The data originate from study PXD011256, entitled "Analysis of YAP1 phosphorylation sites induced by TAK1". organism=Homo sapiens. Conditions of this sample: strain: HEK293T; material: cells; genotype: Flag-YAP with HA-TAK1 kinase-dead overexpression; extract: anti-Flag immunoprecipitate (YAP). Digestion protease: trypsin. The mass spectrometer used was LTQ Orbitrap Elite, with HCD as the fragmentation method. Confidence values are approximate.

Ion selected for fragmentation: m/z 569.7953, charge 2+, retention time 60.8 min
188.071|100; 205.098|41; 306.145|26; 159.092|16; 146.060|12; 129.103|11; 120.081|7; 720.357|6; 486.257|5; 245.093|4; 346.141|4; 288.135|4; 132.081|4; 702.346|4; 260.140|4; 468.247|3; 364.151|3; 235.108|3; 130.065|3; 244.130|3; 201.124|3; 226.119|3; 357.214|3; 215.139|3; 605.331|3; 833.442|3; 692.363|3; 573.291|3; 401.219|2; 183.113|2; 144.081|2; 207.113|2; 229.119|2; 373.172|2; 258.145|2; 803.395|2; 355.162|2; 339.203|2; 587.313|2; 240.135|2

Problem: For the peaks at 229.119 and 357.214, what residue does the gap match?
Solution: Delta = 128.095; match: lysine (K) (residue mass 128.095).

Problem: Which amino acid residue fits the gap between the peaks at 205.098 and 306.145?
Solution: A difference of 101.047 is observed; it matches threonine (T), residue mass 101.048.

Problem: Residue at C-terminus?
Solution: Tryptophan (W)

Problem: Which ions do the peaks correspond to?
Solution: 205.10 y1 | 306.15 y2 | 159.09 immonium W | 120.08 immonium F | 720.36 b6 | 486.26 b4 | 346.14 internal-ESF-H2O | 288.14 y2-H2O | 702.35 b6-H2O | 468.25 b4-H2O | 364.15 internal-ESF | 235.11 internal-SF | 244.13 internal-DK | 201.12 a2 | 357.21 b3 | 215.14 internal-LT | 833.44 b7 | 692.36 a6 | 573.29 b5 | 401.22 y3-H2O | 207.11 internal-SF-CO | 229.12 b2 | 373.17 internal-DKE | 258.15 internal-KE | 355.16 internal-DKE-H2O | 339.20 b3-H2O | 240.14 internal-KE-H2O

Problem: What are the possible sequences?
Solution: LDKESFLTW, probability 0.99

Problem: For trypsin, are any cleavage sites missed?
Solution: The chain stayed uncut after K3, which makes 1.

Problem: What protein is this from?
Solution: Transcriptional coactivator YAP1 (YAP1, P46937), residues 495 to 503.

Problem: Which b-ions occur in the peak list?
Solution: b2, b3, b4, b5, b6 and b7.